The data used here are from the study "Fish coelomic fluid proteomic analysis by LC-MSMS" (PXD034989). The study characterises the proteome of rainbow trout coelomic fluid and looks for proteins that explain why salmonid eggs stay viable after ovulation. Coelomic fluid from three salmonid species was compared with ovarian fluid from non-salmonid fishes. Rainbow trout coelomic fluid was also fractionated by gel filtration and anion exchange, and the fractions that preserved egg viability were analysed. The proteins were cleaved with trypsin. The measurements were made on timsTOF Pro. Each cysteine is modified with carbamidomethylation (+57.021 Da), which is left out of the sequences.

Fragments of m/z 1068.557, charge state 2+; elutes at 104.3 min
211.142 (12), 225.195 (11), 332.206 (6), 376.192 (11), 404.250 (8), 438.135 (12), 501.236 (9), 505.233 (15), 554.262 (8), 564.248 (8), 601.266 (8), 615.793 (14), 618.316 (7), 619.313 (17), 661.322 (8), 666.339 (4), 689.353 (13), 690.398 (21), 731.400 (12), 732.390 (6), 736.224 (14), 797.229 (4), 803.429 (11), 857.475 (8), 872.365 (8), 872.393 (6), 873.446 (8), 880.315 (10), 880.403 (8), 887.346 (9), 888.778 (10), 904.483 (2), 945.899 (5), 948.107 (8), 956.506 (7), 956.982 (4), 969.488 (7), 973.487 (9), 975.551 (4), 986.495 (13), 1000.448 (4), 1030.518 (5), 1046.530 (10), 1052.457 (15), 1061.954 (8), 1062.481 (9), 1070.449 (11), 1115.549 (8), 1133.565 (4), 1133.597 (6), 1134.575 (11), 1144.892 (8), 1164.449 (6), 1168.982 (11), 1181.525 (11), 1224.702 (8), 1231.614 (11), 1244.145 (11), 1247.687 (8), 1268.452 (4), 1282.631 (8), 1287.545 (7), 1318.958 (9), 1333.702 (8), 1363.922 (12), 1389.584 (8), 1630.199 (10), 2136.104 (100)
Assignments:
376.192 → y3 +NSR
505.233 → y4 +E
618.316 → y5 +L
731.400 → y6 +I
1046.530 → y9 +SEV
1133.565 → y10 +S
1333.702 → y12 +SL
803.429 → b7
1115.549 → y10-H2O
873.446 → b8-NH3
986.495 → b9-NH3
2136.104 → precursor
Proposed peptides:
#1 LIIDAYNSLSSEVILENSR (prob. 90%)
Modified residues: none | Calculated mass: 2135.1110 Da | Measured neutral mass: 2135.099 Da | Order not fixed by the main ion series: L1-N7, S8-L9, S11-V13, N17-R19